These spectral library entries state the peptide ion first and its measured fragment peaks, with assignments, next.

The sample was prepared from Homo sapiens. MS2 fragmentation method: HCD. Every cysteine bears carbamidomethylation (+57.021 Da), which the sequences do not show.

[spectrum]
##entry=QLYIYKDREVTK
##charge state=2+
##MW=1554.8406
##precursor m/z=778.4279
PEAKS
peak_mz:129.103 h:132 ann:y1-H2O
peak_mz:130.086 h:59 ann:y1-NH3
peak_mz:136.076 h:449 ann:imm(Y)
peak_mz:147.113 h:84 ann:y1
peak_mz:175.120 h:90
peak_mz:183.150 h:103
peak_mz:196.145 h:110
peak_mz:197.129 h:150
peak_mz:207.080 h:39
peak_mz:213.087 h:141
peak_mz:214.155 h:279 ann:a2
peak_mz:224.140 h:96 ann:b2-H2O
peak_mz:233.129 h:62
peak_mz:242.150 h:204 ann:b2
peak_mz:246.123 h:28
peak_mz:248.160 h:131 ann:y2
peak_mz:251.103 h:34
peak_mz:253.119 h:33
peak_mz:260.198 h:125
peak_mz:274.119 h:140
peak_mz:347.228 h:34 ann:y3
peak_mz:376.151 h:203
peak_mz:387.201 h:69 ann:b3-H2O
peak_mz:388.188 h:117 ann:b3-NH3
peak_mz:405.212 h:314 ann:b3
peak_mz:465.201 h:76
peak_mz:473.277 h:31
peak_mz:501.254 h:81
peak_mz:504.273 h:38
peak_mz:518.187 h:125
peak_mz:518.301 h:27 ann:b4
peak_mz:519.192 h:127
peak_mz:603.281 h:33
peak_mz:605.816 h:27
peak_mz:629.821 h:28
peak_mz:632.369 h:162 ann:y5
peak_mz:642.361 h:63
peak_mz:657.858 h:145 ann:y10++
peak_mz:663.356 h:29 ann:b5-H2O
peak_mz:677.343 h:38
peak_mz:696.370 h:38 ann:b11-H2O++
peak_mz:705.379 h:85 ann:b11++
peak_mz:713.402 h:33
peak_mz:714.394 h:131 ann:y11++
peak_mz:734.363 h:232
peak_mz:747.402 h:189 ann:y6
peak_mz:760.412 h:37
peak_mz:760.918 h:115
peak_mz:761.406 h:89
peak_mz:769.424 h:463 ann:parent-H2O++
peak_mz:769.917 h:999 ann:parent-NH3++
peak_mz:790.370 h:147
peak_mz:791.400 h:75
peak_mz:833.433 h:90
peak_mz:875.494 h:197 ann:y7
peak_mz:910.473 h:88
peak_mz:913.483 h:61
peak_mz:933.475 h:32
peak_mz:953.450 h:36
peak_mz:1021.539 h:68 ann:y8-NH3
peak_mz:1038.560 h:507 ann:y8
peak_mz:1088.479 h:125
peak_mz:1151.651 h:232 ann:y9
peak_mz:1314.710 h:318 ann:y10
Certainty: 0.99

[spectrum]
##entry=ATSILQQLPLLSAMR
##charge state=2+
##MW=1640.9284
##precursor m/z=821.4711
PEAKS
peak_mz:120.081 h:25
peak_mz:126.055 h:32
peak_mz:129.103 h:52
peak_mz:136.076 h:28
peak_mz:138.055 h:16
peak_mz:169.134 h:25
peak_mz:173.092 h:18 ann:b2
peak_mz:173.129 h:31
peak_mz:175.119 h:87 ann:y1
peak_mz:183.150 h:110 ann:int(LP-CO)
peak_mz:197.129 h:20
peak_mz:199.181 h:15
peak_mz:204.087 h:20
peak_mz:211.145 h:89 ann:int(LP)
peak_mz:224.103 h:96
peak_mz:239.115 h:62
peak_mz:240.099 h:22
peak_mz:242.114 h:87 ann:b3-H2O
peak_mz:242.150 h:93 ann:int(LQ)
peak_mz:257.124 h:22 ann:int(QQ)
peak_mz:266.150 h:18
peak_mz:284.161 h:16
peak_mz:296.198 h:24
peak_mz:310.211 h:17
peak_mz:324.229 h:18 ann:int(LPL)
peak_mz:327.205 h:23
peak_mz:345.211 h:18 ann:a4
peak_mz:353.183 h:27
peak_mz:355.198 h:77 ann:b4-H2O
peak_mz:358.223 h:62
peak_mz:370.208 h:30 ann:int(LQQ)
peak_mz:373.207 h:17 ann:b4
peak_mz:376.237 h:20
peak_mz:394.230 h:32 ann:y7++
peak_mz:397.250 h:15
peak_mz:446.278 h:24
peak_mz:458.300 h:18
peak_mz:464.229 h:132 ann:y4
peak_mz:468.281 h:59 ann:b5-H2O
peak_mz:509.209 h:15
peak_mz:559.361 h:63
peak_mz:561.316 h:18
peak_mz:562.310 h:58
peak_mz:570.325 h:22 ann:y10-NH3++
peak_mz:577.314 h:137 ann:y5
peak_mz:589.109 h:19
peak_mz:606.138 h:20
peak_mz:675.401 h:57
peak_mz:690.402 h:58 ann:y6
peak_mz:736.654 h:16
peak_mz:769.445 h:26 ann:y7-H2O
peak_mz:770.427 h:18 ann:y7-NH3
peak_mz:787.451 h:999 ann:y7
peak_mz:837.212 h:60
peak_mz:900.536 h:289 ann:y8
peak_mz:1005.270 h:61
peak_mz:1011.575 h:31 ann:y9-NH3
peak_mz:1023.277 h:51
peak_mz:1028.590 h:225 ann:y9
peak_mz:1136.354 h:34
peak_mz:1139.634 h:57 ann:y10-NH3
peak_mz:1156.648 h:188 ann:y10
peak_mz:1269.742 h:79 ann:y11
peak_mz:1476.126 h:19
Certainty: 0.99

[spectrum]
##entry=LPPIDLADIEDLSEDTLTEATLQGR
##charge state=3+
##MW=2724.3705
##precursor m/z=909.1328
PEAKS
peak_mz:119.813 h:48
peak_mz:166.959 h:100
peak_mz:175.117 h:51 ann:y1
peak_mz:183.149 h:154 ann:a2
peak_mz:201.123 h:75 ann:int(LS)
peak_mz:211.144 h:130 ann:b2
peak_mz:217.082 h:103 ann:int(SE)
peak_mz:232.141 h:304 ann:y2
peak_mz:245.077 h:79 ann:int(ED)
peak_mz:269.249 h:47
peak_mz:291.923 h:53
peak_mz:308.197 h:153 ann:b3
peak_mz:328.113 h:64
peak_mz:332.109 h:114 ann:int(SED)
peak_mz:360.199 h:187 ann:y3
peak_mz:415.145 h:92
peak_mz:421.280 h:81 ann:b4
peak_mz:423.223 h:61 ann:int(PPID)
peak_mz:473.283 h:240 ann:y4
peak_mz:508.364 h:48
peak_mz:536.309 h:130 ann:b5
peak_mz:574.330 h:336 ann:y5
peak_mz:645.367 h:500 ann:y6
peak_mz:649.392 h:130 ann:b6
peak_mz:654.817 h:58
peak_mz:674.873 h:74
peak_mz:689.258 h:59
peak_mz:720.431 h:127 ann:b7
peak_mz:721.052 h:51
peak_mz:722.368 h:86
peak_mz:753.369 h:56
peak_mz:774.409 h:543 ann:y7
peak_mz:835.457 h:327 ann:b8
peak_mz:836.449 h:117
peak_mz:857.454 h:121 ann:y8-H2O
peak_mz:875.458 h:999 ann:y8
peak_mz:886.982 h:246
peak_mz:938.072 h:54
peak_mz:948.539 h:217 ann:b9
peak_mz:967.461 h:49
peak_mz:970.526 h:71 ann:y9-H2O
peak_mz:988.541 h:226 ann:y9
peak_mz:1077.581 h:99 ann:b10
peak_mz:1079.523 h:75
peak_mz:1089.585 h:150 ann:y10
peak_mz:1157.862 h:50
peak_mz:1192.615 h:372 ann:b11
peak_mz:1204.618 h:88 ann:y11
peak_mz:1235.150 h:48
peak_mz:1305.696 h:245 ann:b12
peak_mz:1315.633 h:53
peak_mz:1333.669 h:75 ann:y12
peak_mz:1374.716 h:60 ann:b13-H2O
peak_mz:1412.289 h:47
peak_mz:1414.252 h:50
peak_mz:1420.684 h:91 ann:y13
peak_mz:1486.868 h:51
peak_mz:1532.336 h:50
peak_mz:1580.672 h:50
peak_mz:1607.324 h:48
peak_mz:1734.334 h:58
peak_mz:1762.284 h:61
peak_mz:1953.728 h:53
peak_mz:1974.924 h:50
Certainty: 0.99